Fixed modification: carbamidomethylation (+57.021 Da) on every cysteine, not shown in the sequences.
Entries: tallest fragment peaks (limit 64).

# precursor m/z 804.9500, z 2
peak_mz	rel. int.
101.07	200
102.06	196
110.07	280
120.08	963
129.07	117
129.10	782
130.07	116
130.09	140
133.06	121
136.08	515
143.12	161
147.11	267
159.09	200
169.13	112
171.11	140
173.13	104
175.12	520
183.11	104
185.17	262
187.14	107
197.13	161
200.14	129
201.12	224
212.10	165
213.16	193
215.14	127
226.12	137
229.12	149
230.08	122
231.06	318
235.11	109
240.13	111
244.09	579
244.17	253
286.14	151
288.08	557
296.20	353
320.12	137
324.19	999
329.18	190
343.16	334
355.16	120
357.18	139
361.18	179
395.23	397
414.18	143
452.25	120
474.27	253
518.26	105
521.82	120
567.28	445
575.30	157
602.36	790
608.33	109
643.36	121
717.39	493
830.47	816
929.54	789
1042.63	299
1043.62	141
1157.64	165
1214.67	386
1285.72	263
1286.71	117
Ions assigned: y(1) = 175.12; y(3) = 361.18; y(4) = 474.27; y(5) = 602.36; y(6) = 717.39; y(7) = 830.47; y(8) = 929.54; y(9) = 1042.63; y(9)^2 = 521.82; y(10) = 1157.64; y(11) = 1214.67; y(12) = 1285.72; y(12)^2 = 643.36; b(3) = 324.19; b(4) = 395.23; b(5) = 452.25; b(6) = 567.28; a(2) = 197.13; a(3) = 296.20; int AG = 129.07; int VA-CO = 143.12; int VA = 171.11; int LV-CO = 185.17; int DI-CO = 201.12; int LV = 213.16; int DI = 229.12; int AGD = 244.09; int GDI = 286.14; int VAGD = 343.16; int AGDI = 357.18; imm. Q = 101.07; imm. E = 102.06
Leading candidate: (-17.03)-QLVAGDIVLDKLGER [confident]
Elemental formula: C71H121N19O23 | Theoretical neutral mass: 1607.8883 Da | Precursor mass error: -1.8 ppm | Cleavages seen: 11 of 14 | From protein: AFG2-interacting ribosome maturation factor (AIRIM, Q9NX04) | Residues: 77-91 | Taxon: Homo sapiens | Precursor neutral mass: 1607.885 Da

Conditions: This one is from Homo sapiens. Conditions of this sample: strain: ZR-75-1; material: cultured breast cancer cells; health: breast carcinoma cell line; method: label-free LC-MS/MS, Q Exactive. Protein cleavage by trypsin. The peptide ions were fragmented by HCD.